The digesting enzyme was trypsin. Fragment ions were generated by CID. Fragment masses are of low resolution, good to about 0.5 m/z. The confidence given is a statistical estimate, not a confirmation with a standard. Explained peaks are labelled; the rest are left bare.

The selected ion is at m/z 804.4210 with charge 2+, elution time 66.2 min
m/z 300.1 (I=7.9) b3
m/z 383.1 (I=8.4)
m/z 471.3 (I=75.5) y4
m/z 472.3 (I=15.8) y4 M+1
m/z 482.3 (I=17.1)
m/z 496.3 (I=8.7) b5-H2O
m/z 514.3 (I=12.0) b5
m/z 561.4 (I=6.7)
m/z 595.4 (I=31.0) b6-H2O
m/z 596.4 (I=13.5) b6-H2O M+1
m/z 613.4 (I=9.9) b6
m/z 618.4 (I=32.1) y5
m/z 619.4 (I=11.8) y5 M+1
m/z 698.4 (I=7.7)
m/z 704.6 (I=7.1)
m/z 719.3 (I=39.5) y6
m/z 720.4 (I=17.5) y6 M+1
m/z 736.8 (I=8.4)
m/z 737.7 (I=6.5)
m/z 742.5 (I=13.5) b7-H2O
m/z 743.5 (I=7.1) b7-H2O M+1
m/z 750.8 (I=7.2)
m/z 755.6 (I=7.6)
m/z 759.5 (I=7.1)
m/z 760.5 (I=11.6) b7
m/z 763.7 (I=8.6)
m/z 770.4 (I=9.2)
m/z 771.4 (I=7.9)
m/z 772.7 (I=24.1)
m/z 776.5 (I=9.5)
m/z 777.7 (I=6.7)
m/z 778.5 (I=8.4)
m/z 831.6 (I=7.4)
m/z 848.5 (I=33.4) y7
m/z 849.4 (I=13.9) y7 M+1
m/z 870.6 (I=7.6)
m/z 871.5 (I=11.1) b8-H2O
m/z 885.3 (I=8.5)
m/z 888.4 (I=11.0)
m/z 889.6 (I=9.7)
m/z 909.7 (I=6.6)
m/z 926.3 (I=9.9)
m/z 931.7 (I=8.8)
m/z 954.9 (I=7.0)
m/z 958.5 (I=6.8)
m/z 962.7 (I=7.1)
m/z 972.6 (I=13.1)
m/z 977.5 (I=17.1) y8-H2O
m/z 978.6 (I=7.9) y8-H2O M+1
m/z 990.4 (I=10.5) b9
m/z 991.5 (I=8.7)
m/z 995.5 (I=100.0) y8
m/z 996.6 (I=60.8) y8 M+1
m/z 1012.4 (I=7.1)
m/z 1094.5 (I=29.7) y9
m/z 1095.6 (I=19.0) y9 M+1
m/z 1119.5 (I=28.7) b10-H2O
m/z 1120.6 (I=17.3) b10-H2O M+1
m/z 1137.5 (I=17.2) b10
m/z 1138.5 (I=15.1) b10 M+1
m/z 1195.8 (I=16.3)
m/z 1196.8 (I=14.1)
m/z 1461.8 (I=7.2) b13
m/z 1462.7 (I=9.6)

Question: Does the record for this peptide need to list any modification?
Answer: Yes. Modification entry: oxidation on M10.

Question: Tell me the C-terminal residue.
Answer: It is lysine (K).

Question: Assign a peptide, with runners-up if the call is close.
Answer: AIDLTVFETM[Oxidation]PNLK, 0.99

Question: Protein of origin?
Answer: Leucine-rich repeat transmembrane neuronal protein 2 (Lrrtm2, Q8BGA3, Mus musculus), residues 267 to 280; it is shared, with other genes numbering 1.

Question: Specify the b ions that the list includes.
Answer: b3, b5, b6, b7, b9, b10 and b13.

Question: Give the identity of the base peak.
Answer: At m/z 995.5: y8, corresponding to the last 8 residues (FETMPNLK), charge 1+.